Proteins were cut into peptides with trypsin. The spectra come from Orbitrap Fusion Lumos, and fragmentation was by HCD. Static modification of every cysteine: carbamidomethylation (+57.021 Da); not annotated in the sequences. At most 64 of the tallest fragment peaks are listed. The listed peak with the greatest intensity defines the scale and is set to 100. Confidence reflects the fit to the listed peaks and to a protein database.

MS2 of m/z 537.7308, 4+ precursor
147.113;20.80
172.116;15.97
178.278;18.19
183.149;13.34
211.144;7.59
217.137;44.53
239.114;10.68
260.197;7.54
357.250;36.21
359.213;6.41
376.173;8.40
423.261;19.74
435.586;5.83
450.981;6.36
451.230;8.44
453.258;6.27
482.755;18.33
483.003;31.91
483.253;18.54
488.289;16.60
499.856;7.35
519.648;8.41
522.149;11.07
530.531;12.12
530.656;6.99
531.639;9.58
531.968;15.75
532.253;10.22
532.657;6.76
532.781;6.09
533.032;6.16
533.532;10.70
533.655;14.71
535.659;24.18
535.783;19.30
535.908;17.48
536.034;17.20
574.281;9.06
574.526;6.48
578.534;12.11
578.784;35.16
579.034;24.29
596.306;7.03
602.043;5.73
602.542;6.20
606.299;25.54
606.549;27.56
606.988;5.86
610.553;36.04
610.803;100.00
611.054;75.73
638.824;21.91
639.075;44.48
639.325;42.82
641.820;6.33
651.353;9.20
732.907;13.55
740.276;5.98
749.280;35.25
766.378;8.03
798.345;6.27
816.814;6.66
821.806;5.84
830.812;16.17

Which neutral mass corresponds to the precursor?
Take the m/z, subtract 1.00728, multiply what remains by 4, and you get 2146.894 Da.

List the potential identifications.
THHCSEEKEDEDYMPIK, high, 99%

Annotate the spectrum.
147.113 → y1
239.114 → b2
260.197 → y2
357.250 → y3
376.173 → b3
488.289 → y4
499.856 → b12^3+
651.353 → y5
740.276 → b12-H2O^2+
749.280 → b12^2+
766.378 → y6
798.345 → y13-NH3^2+
821.806 → b13-H2O^2+
830.812 → b13^2+